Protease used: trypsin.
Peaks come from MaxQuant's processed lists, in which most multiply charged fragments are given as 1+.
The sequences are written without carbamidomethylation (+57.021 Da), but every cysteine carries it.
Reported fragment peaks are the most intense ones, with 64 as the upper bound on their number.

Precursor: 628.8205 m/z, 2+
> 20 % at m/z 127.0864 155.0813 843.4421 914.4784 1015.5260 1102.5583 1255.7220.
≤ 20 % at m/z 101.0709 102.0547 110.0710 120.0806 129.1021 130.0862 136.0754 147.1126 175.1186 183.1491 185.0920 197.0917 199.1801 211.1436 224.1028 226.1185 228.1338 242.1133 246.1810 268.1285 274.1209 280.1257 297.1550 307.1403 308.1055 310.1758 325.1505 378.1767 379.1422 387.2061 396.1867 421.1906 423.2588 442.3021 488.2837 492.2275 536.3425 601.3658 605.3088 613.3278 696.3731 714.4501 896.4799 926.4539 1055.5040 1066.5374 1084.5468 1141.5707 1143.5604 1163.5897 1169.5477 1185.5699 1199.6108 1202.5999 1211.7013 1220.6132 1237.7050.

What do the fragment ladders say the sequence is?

Charge 2+ and m/z 628.8205 put the neutral mass of the precursor at 1255.626 Da.

Stepping through the y ions from the C-terminus, beginning from water plus a proton (19.018):
y1 147.1126: +128.0948 = K
y2 310.1758: +163.0632 = Y
y3 423.2588: +113.0830 = L/I
y4 536.3425: +113.0837 = L/I
y5 696.3731: +160.0306 = C(+57.02)
y6 843.4421: +147.0690 = F
y7 914.4784: +71.0363 = A
y8 1015.5260: +101.0476 = T
y9 1102.5583: +87.0323 = S
y10 1199.6108: +97.0525 = P
Whole peptide (MH+) minus the last y ion: 57.02 = G

b ions: N-terminus first, starting mass one proton (1.007):
b2 155.0813: +154.0740 = a mass that would fit G + P
b3 242.1133: +87.0320 = S

The spectrum is assigned to GPSTAFCLLYK, calculated mass 1255.627 Da. Caveat: nothing in these steps tells L from I.

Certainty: confident
Fragment assignments: 120.0806 is imm. F; 127.0864 is a(2); 129.1021 is y(1)-H2O; 130.0862 is y(1)-NH3; 136.0754 is imm. Y; 147.1126 is y(1); 155.0813 is b(2); 185.0920 is int PS; 224.1028 is b(3)-H2O; 242.1133 is b(3); 274.1209 is int CL; 308.1055 is int FC; 310.1758 is y(2); 325.1505 is b(4)-H2O; 379.1422 is int AFC; 387.2061 is int CLL; 396.1867 is b(5)-H2O; 421.1906 is int FCL; 423.2588 is y(3); 492.2275 is int AFCL; 536.3425 is y(4); 696.3731 is y(5); 843.4421 is y(6); 914.4784 is y(7); 1015.5260 is y(8); 1084.5468 is y(9)-H2O; 1102.5583 is y(9); 1199.6108 is y(10)